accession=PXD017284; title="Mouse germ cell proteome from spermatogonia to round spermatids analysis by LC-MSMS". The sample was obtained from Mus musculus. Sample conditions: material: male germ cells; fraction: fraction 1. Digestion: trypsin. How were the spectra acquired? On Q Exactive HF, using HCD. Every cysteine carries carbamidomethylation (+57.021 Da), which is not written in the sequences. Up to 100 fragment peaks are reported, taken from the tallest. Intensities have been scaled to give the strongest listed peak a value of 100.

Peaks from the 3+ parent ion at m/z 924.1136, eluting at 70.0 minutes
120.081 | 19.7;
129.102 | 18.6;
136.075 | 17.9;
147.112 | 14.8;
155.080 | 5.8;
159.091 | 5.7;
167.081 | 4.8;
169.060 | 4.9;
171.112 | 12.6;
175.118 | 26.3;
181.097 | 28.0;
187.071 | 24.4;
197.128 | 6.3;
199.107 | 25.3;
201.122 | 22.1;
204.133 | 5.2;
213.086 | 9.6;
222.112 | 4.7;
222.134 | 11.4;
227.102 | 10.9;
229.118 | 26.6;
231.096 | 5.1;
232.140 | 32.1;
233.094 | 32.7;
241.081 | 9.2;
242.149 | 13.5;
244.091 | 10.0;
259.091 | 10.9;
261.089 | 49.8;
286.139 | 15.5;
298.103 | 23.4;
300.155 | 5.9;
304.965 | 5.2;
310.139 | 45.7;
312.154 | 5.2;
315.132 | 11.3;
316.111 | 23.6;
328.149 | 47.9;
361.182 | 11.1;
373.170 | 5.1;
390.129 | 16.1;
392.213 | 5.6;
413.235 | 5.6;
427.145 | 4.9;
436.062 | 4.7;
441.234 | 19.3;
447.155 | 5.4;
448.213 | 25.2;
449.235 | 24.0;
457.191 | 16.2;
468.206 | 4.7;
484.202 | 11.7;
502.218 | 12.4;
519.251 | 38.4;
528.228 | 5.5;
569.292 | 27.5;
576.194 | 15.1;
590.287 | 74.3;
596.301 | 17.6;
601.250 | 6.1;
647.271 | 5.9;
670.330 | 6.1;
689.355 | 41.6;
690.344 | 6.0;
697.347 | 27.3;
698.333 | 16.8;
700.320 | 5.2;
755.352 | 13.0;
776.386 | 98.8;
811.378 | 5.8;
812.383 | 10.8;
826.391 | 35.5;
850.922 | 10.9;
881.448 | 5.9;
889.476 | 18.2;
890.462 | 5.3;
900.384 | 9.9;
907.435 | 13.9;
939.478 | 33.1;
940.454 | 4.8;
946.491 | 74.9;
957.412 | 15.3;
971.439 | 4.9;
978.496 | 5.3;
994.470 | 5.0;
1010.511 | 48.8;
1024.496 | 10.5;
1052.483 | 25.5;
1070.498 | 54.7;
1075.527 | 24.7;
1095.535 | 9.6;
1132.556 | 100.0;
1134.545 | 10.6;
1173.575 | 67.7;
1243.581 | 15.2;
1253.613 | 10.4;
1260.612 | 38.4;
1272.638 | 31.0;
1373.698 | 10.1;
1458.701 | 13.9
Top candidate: VEGSPTEEAGLPTELQGEGLSVAASEGR (99%)
Precursor mass error: -4.1 ppm; Backbone bonds with an ion: 20 of 27; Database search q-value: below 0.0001; Protein match: Lipopolysaccharide-responsive and beige-like anchor protein (Lrba, E9Q3Y4); Position in protein: 1112-1139; Observed mass: 2769.319 Da; Order not fixed by the main ion series: V1-E2, P5-A9, P12-E14
Assigned peaks: 175.118 is y1, 232.140 is y2, 361.182 is y3, 181.097 is y3 2+, 448.213 is y4, 519.251 is y5, 590.287 is y6, 689.355 is y7, 776.386 is y8, 889.476 is y9, 946.491 is y10, 1075.527 is y11, 1132.556 is y12, 1260.612 is y13, 1373.698 is y14, 850.922 is y17 2+, 229.118 is b2, 286.139 is b3, 373.170 is b4, 900.384 is b9, 957.412 is b10, 1070.498 is b11, 1243.581 is y13-NH3, 1052.483 is b11-H2O, 201.122 is a2, 169.060 is int EG-H2O, 171.112 is int GL, 187.071 is int EG, 199.107 is int PT, 213.086 is int TE-H2O, 231.096 is int TE, 241.081 is int EE-H2O, 242.149 is int LQ, 244.091 is int GEG, 259.091 is int EE, 300.155 is int EGL, 310.139 is int PTE-H2O, 315.132 is int QGE, 328.149 is int PTE, 441.234 is int LPTE, 457.191 is int PTEE, 528.228 is int PTEEA, 569.292 is int PTELQ
Likely also present: MEEGEVYAIETFGSTGK (2+), giving 147.112 is y1, 204.133 is y2, 261.089 is b2, 390.129 is b3, 392.213 is y4, 447.155 is b4, 449.235 is y5, 576.194 is b5, 596.301 is y6, 697.347 is y7, 826.391 is y8, 939.478 is y9, 1010.511 is y10, 1173.575 is y11, 1272.638 is y12, 1458.701 is y14